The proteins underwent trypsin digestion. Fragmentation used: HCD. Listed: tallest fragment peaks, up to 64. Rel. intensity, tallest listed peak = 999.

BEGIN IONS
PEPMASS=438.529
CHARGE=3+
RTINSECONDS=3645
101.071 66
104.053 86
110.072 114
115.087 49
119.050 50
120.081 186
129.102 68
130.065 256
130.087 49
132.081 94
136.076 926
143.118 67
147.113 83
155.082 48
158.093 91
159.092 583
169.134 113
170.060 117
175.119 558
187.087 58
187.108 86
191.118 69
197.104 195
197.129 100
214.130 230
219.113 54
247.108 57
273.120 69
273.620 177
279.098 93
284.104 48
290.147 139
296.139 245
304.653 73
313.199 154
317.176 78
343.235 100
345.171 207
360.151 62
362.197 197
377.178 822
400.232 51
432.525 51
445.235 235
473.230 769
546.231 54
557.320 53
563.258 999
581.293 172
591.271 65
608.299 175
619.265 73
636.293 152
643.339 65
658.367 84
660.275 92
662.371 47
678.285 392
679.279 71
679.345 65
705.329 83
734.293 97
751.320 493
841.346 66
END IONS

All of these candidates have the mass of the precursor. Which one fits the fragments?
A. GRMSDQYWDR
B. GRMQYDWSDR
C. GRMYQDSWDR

It's B: GRMQYDWSDR.

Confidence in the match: 99%
Peaks accounted for:
y1 175.119
y2 290.147
y3 377.178
y4 563.258
y5 678.285
y6 841.346
b2 214.130
b3 345.171
b4 473.230
b5 636.293
b6 751.320
y1-NH3 158.093
y2-NH3 273.120
y3-NH3 360.151
y4-NH3 546.231
y4-NH3 2+ 273.620
y5-H2O 660.275
b2-NH3 197.104
b5-NH3 619.265
b6-NH3 734.293
a3 317.176
a4 445.235
a5 608.299
parent-H2O 3+ 432.525
internal YD 279.098
Q immonium 101.071
M immonium 104.053
Y immonium 136.076
W immonium 159.092
Looks chimeric with: GRVPFNGQDPVK, 3+, precursor 438.57. Ions: y1 147.113, b3 313.199, y3 343.235, b5 557.320, y6 643.339